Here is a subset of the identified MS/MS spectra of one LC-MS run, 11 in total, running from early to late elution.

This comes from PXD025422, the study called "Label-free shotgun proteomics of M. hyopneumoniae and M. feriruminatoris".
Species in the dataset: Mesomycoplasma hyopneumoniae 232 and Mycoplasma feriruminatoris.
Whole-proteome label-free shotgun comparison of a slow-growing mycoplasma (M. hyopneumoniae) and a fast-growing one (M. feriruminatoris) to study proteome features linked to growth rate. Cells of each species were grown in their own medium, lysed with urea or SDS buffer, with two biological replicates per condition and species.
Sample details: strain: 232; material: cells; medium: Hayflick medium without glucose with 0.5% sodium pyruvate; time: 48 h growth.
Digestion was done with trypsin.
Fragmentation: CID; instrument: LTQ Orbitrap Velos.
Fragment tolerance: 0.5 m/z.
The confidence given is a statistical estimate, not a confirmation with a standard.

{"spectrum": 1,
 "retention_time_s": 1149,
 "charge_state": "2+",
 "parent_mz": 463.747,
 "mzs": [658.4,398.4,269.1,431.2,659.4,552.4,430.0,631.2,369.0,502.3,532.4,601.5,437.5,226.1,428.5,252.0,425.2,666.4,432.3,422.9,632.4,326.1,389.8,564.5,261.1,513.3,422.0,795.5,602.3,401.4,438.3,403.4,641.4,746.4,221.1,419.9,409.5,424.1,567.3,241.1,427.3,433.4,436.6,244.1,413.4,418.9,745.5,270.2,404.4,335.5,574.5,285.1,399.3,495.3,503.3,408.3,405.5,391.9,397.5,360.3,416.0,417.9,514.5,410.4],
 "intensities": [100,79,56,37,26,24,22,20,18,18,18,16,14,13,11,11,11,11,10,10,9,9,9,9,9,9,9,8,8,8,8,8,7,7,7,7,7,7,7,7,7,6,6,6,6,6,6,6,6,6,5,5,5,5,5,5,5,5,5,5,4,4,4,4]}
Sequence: MHGVAAVNK (very high, 99%)
Calculated monoisotopic mass: 925.4804 Da; Species: Mesomycoplasma hyopneumoniae
Ions assigned:
- y2, 261.1
- y3, 360.3
- y4, 431.2
- y5, 502.3
- y6, 601.5
- y7, 658.4
- y8, 795.5
- y8^2, 398.4
- b2, 269.1
- b3, 326.1
- b4, 425.2
- b6, 567.3
- b7, 666.4
- y2-NH3, 244.1
- y7-NH3, 641.4
- a2, 241.1
- y4 13C, 432.3
- y5 13C, 503.3
- y6 13C, 602.3
- y7 13C, 659.4

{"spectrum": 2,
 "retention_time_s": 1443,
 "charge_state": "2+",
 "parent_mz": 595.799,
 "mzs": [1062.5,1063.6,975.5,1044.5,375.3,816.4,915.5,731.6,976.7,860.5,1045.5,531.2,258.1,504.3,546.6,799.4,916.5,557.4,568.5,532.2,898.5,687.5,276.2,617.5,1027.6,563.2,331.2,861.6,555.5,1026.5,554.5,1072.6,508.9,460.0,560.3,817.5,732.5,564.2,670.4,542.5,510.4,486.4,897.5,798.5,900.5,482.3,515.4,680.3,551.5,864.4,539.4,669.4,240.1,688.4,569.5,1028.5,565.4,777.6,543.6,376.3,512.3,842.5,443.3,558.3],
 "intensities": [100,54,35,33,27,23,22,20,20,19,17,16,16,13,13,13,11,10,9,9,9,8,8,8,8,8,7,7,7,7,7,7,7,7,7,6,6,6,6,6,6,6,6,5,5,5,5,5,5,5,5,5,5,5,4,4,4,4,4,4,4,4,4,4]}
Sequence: KSDENLEVEK (very high, 99%)
Calculated monoisotopic mass: 1189.5826 Da; Species: Mesomycoplasma hyopneumoniae
Ions assigned:
- y2, 276.2
- y3, 375.3
- y4, 504.3
- y5, 617.5
- y6, 731.6
- y7, 860.5
- y8, 975.5
- y9, 1062.5
- b3, 331.2
- b6, 687.5
- b7, 816.4
- b8, 915.5
- b9, 1044.5
- y4-H2O, 486.4
- y7-H2O, 842.5
- b4-NH3, 443.3
- b6-H2O, 669.4
- b6-NH3, 670.4
- b7-H2O, 798.5
- b7-NH3, 799.4
- b8-H2O, 897.5
- b8-NH3, 898.5
- b9-H2O, 1026.5
- b9-NH3, 1027.6
- y3 13C, 376.3
- b6 13C, 688.4
- y6 13C, 732.5
- b7 13C, 817.5
- y7 13C, 861.6
- b8 13C, 916.5
- y8 13C, 976.7
- b9-NH3 13C, 1028.5
- y9 13C, 1063.6

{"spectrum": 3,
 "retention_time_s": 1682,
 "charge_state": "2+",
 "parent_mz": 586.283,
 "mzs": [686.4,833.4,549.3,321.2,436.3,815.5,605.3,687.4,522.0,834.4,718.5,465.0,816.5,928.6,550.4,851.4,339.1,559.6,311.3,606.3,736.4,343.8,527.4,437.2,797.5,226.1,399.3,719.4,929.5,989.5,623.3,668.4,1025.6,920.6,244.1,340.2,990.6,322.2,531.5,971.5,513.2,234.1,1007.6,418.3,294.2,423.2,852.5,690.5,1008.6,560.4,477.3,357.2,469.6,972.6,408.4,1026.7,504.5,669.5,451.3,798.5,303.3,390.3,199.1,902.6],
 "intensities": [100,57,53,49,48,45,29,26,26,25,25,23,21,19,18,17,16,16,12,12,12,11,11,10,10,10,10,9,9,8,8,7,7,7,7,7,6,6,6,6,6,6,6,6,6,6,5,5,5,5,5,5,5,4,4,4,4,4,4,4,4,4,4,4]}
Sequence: ENLEHIDSSK (very high, 99%)
Calculated monoisotopic mass: 1170.5517 Da; Species: Mesomycoplasma hyopneumoniae
Ions assigned:
- y2, 234.1
- y3, 321.2
- y4, 436.3
- y5, 549.3
- y6, 686.4
- y6^2, 343.8
- y7, 815.5
- y7^2, 408.4
- y8, 928.6
- y8^2, 465.0
- y9^2, 522.0
- b2, 244.1
- b3, 357.2
- b5, 623.3
- b6, 736.4
- b7, 851.4
- y3-H2O, 303.3
- y4-H2O, 418.3
- y6-H2O, 668.4
- y7-H2O, 797.5
- y7-H2O^2, 399.3
- b2-H2O, 226.1
- b3-H2O, 339.1
- b5-H2O, 605.3
- b6-H2O, 718.5
- b7-H2O, 833.4
- b8-H2O, 920.6
- b9-H2O, 1007.6
- y4 13C, 437.2
- y5 13C, 550.4
- y6-H2O 13C, 669.5
- y6 13C, 687.4
- y7 13C, 816.5
- b7 13C, 852.5
- y8 13C, 929.5

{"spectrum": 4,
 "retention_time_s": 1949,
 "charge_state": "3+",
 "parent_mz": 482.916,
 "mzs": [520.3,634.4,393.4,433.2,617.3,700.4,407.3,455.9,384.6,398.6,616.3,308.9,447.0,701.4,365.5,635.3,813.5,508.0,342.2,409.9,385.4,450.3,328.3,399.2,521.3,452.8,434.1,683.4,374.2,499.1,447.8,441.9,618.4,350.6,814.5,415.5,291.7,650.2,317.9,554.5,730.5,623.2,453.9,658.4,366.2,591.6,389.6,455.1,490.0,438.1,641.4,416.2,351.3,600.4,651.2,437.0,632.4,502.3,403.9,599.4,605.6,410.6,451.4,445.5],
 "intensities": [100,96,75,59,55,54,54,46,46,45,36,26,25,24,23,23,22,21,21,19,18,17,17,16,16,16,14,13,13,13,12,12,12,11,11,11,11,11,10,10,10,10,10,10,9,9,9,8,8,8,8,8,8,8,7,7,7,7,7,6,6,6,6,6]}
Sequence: LAHTYNLNSGQTK (very high, 99%)
Calculated monoisotopic mass: 1445.7263 Da; Species: Mesomycoplasma hyopneumoniae
Ions assigned:
- y4, 433.2
- y5, 520.3
- y6, 634.4
- y6^2, 317.9
- y7^2, 374.2
- b6, 700.4
- b6^2, 350.6
- b7, 813.5
- b7^2, 407.3
- b9^2, 508.0
- b11^2, 600.4
- y5-H2O, 502.3
- y4 13C, 434.1
- y5 13C, 521.3
- y6 13C, 635.3
- b6 13C, 701.4
- b7 13C, 814.5

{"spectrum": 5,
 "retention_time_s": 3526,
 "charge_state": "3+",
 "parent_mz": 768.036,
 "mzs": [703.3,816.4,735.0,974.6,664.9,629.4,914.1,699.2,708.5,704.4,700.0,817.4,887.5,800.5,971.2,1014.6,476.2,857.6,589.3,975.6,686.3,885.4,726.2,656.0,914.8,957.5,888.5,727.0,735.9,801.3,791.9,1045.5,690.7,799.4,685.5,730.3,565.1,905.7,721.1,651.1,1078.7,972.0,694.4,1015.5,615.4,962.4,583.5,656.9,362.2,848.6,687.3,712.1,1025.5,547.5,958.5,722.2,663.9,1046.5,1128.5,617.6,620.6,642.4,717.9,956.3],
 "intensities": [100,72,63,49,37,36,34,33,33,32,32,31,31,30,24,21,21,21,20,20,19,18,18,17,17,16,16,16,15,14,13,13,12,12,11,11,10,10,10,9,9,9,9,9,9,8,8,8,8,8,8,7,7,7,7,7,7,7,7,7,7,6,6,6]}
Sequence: YVENHEIENEASAININSQK (very high, 99%)
Calculated monoisotopic mass: 2301.0873 Da
Ions assigned:
- y3, 362.2
- y4, 476.2
- y5, 589.3
- y6, 703.3
- y7, 816.4
- y8, 887.5
- y9, 974.6
- y10, 1045.5
- y17^2, 956.3
- b7, 885.4
- b9, 1128.5
- b10^2, 629.4
- b11^2, 664.9
- b12^2, 708.5
- b14^2, 800.5
- b15^2, 857.6
- b16^2, 914.1
- b17^2, 971.2
- b19^2, 1078.7
- y6-NH3, 686.3
- y7-NH3, 799.4
- y9-NH3, 957.5
- b13-H2O^2, 735.0
- b18^2 or b8, 1014.6
- y6-NH3 13C, 687.3
- y6 13C, 704.4
- y7 13C, 817.4
- y8 13C, 888.5
- y9-NH3 13C, 958.5
- y9 13C, 975.6
- y10 13C, 1046.5

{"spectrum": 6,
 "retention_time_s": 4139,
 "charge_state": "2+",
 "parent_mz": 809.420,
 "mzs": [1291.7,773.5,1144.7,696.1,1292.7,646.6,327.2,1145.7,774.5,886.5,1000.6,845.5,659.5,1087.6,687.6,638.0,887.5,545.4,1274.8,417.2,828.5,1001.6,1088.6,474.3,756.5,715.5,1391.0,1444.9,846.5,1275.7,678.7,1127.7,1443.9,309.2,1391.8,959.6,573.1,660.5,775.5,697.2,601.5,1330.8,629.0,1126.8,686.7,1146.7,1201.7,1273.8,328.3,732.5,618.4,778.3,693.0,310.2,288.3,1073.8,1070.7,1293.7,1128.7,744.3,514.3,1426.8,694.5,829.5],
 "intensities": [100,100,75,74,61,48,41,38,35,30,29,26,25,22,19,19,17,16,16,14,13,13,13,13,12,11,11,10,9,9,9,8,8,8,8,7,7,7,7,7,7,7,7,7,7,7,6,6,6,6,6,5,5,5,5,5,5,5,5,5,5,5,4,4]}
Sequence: NLVFGSNINNQEIR (very high, 99%)
Calculated monoisotopic mass: 1616.8271 Da; Species: Mesomycoplasma hyopneumoniae
Ions assigned:
- y2, 288.3
- y3, 417.2
- y4, 545.4
- y5, 659.5
- y6, 773.5
- y7, 886.5
- y8, 1000.6
- y9, 1087.6
- y10, 1144.7
- y10^2, 573.1
- y11, 1291.7
- y11^2, 646.6
- y12, 1391.0
- y12^2, 696.1
- b3, 327.2
- b4, 474.3
- b6, 618.4
- b7, 732.5
- b8, 845.5
- b9, 959.6
- b10, 1073.8
- b11, 1201.7
- b12, 1330.8
- b13, 1443.9
- y6-NH3, 756.5
- y9-NH3, 1070.7
- y10-H2O, 1126.8
- y10-NH3, 1127.7
- y11-H2O, 1273.8
- b3-H2O, 309.2
- b5-NH3, 514.3
- b6-NH3, 601.5
- b7-NH3, 715.5
- b8-NH3, 828.5
- b13-NH3, 1426.8
- y5 13C, 660.5
- y6 13C, 774.5
- b8-NH3 13C, 829.5
- b8 13C, 846.5
- y7 13C, 887.5
- y8 13C, 1001.6
- y9 13C, 1088.6
- y10-NH3 13C, 1128.7
- y10 13C, 1145.7
- y11 13C, 1292.7
- y12 13C, 1391.8

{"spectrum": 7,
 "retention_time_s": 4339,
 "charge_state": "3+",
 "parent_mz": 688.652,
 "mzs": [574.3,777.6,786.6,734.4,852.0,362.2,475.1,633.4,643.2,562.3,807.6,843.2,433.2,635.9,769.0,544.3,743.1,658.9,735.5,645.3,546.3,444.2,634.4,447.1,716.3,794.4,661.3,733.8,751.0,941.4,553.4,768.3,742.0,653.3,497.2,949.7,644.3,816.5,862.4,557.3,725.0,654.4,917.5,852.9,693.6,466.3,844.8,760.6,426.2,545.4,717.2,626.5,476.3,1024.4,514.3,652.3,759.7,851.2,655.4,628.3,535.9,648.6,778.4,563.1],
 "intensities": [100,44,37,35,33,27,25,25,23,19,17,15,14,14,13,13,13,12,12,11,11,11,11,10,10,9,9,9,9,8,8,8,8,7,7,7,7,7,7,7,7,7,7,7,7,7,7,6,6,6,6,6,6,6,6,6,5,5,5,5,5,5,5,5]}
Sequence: ETDFSVDFSSSQTSLASQK (very high, 99%)
Calculated monoisotopic mass: 2062.9331 Da; Species: Mesomycoplasma hyopneumoniae
Ions assigned:
- y3, 362.2
- y4, 433.2
- y5, 546.3
- y6, 633.4
- y7, 734.4
- y8, 862.4
- y12^2, 635.9
- y14^2, 743.1
- y15^2, 786.6
- y17^2, 917.5
- b7, 794.4
- b8, 941.4
- b13^2, 716.3
- b15^2, 816.5
- b16^2, 852.0
- y11-H2O^2, 553.4
- y15-H2O^2, 777.6
- b6-H2O, 661.3
- b14-H2O^2, 751.0
- b15-H2O^2, 807.6
- y9^2 or b4-H2O, 475.1
- y11^2 or b5-H2O, 562.3
- y6 13C, 634.4
- y7 13C, 735.5

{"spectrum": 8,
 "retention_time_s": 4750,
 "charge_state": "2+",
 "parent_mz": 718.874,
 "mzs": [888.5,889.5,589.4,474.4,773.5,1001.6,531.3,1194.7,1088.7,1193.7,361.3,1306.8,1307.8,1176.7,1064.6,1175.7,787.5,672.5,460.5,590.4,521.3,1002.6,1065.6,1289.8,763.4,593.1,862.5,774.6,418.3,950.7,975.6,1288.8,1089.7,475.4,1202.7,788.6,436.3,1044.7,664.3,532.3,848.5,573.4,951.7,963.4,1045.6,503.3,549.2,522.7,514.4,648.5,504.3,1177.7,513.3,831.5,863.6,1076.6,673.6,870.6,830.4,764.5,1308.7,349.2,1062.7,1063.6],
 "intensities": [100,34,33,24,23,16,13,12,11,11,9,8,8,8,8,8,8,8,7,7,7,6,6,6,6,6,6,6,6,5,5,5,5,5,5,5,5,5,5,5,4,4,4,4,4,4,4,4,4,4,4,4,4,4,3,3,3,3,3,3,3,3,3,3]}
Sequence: FSNSIDALDLSVR (very high, 99%)
Calculated monoisotopic mass: 1435.7307 Da; Species: Mesomycoplasma hyopneumoniae
Ions assigned:
- y3, 361.3
- y4, 474.4
- y5, 589.4
- y7, 773.5
- y8, 888.5
- y9, 1001.6
- y10, 1088.7
- y11, 1202.7
- y12, 1289.8
- b3, 349.2
- b5, 549.2
- b6, 664.3
- b8, 848.5
- b9, 963.4
- b10, 1076.6
- y8-H2O, 870.6
- b4-H2O, 418.3
- b5-H2O, 531.3
- b8-H2O, 830.4
- b8-NH3, 831.5
- a5, 521.3
- y4 13C, 475.4
- y5 13C, 590.4
- y7 13C, 774.6
- y8 13C, 889.5
- y9 13C, 1002.6
- y10 13C, 1089.7

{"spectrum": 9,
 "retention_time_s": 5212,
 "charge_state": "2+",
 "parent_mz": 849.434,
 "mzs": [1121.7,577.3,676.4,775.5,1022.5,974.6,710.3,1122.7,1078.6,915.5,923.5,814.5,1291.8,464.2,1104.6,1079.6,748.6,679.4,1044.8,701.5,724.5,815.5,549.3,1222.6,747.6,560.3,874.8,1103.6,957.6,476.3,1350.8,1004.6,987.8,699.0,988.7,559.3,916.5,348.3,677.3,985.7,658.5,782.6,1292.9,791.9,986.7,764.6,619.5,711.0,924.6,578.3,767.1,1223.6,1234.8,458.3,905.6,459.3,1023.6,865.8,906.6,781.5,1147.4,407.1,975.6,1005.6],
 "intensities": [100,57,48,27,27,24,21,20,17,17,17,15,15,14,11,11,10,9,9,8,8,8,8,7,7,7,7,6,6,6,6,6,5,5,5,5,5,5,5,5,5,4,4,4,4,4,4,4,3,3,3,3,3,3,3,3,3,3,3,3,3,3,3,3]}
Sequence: DYQGIFQAVVTQNSK (high, 90%)
Calculated monoisotopic mass: 1696.8420 Da; Species: Mesomycoplasma hyopneumoniae
Ions assigned:
- y3, 348.3
- y4, 476.3
- y6, 676.4
- y7, 775.5
- y9, 974.6
- y10, 1121.7
- y11, 1234.8
- y12, 1291.8
- b3, 407.1
- b4, 464.2
- b6, 724.5
- b8, 923.5
- b9, 1022.5
- b11, 1222.6
- b12, 1350.8
- y4-H2O, 458.3
- y9-NH3, 957.6
- y13-H2O^2, 701.5
- b8-H2O, 905.6
- b9-H2O, 1004.6
- a5, 549.3
- y5 or b5, 577.3
- b10-NH3 or y10-NH3, 1104.6
- y6 13C, 677.3
- b8 13C, 924.6
- y9 13C, 975.6
- b9 13C, 1023.6
- y10 13C, 1122.7
- b11 13C, 1223.6
- y12 13C, 1292.9

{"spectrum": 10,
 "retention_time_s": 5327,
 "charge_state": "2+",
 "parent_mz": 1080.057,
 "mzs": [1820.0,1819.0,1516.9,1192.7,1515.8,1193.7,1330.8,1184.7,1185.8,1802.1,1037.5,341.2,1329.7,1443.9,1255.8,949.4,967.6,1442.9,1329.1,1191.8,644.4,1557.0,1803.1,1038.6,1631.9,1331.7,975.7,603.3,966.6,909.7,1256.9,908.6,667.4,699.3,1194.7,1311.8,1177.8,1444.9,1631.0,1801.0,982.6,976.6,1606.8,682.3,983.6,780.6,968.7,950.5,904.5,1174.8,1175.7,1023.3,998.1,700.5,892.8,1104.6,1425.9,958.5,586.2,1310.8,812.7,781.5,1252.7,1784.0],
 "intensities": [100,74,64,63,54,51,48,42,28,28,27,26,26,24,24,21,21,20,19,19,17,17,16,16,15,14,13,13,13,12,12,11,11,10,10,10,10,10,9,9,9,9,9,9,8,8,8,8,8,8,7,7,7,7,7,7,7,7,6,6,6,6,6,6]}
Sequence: VIDNSDPYAFEQIINVPPK (very high, 99%)
Calculated monoisotopic mass: 2158.0946 Da; Species: Mesomycoplasma hyopneumoniae
Ions assigned:
- y3, 341.2
- y6, 667.4
- y7, 780.6
- y8, 908.6
- y9, 1037.5
- y10, 1184.7
- y11, 1255.8
- y13, 1515.8
- y14, 1631.0
- b6, 644.4
- b8, 904.5
- b16, 1819.0
- b9-NH3, 958.5
- b10-H2O, 1104.6
- y9 13C, 1038.6
- y10 13C, 1185.8
- y11 13C, 1256.9
- y13 13C, 1516.9
- b16 13C, 1820.0

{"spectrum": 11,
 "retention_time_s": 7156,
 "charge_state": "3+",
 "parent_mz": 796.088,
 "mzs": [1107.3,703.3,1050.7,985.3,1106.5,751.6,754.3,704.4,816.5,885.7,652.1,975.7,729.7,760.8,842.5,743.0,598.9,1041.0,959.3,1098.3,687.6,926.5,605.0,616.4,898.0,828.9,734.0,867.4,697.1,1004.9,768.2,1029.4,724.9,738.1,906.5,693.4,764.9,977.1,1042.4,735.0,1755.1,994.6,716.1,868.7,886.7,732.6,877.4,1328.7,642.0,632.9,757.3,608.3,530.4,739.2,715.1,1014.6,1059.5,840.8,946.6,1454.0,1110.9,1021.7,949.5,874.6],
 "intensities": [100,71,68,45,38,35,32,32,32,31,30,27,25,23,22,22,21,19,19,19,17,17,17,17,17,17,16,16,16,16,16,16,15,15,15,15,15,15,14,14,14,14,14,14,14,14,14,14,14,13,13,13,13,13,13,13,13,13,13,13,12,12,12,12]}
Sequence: IIDEATEIQNSLNEISNTLIR (high, 90%)
Calculated monoisotopic mass: 2385.2387 Da; Species: Mesomycoplasma hyopneumoniae
Ions assigned:
- y5, 616.4
- y6, 703.3
- y7, 816.5
- y9, 1059.5
- y9^2, 530.4
- y12^2, 687.6
- y13^2, 751.6
- b15^2, 842.5
- b20^2, 1106.5
- b7-H2O, 754.3
- b8-H2O, 867.4
- b11-H2O^2, 598.9
- b19-H2O^2, 1041.0
- b16^2 or b8, 885.7
- y6 13C, 704.4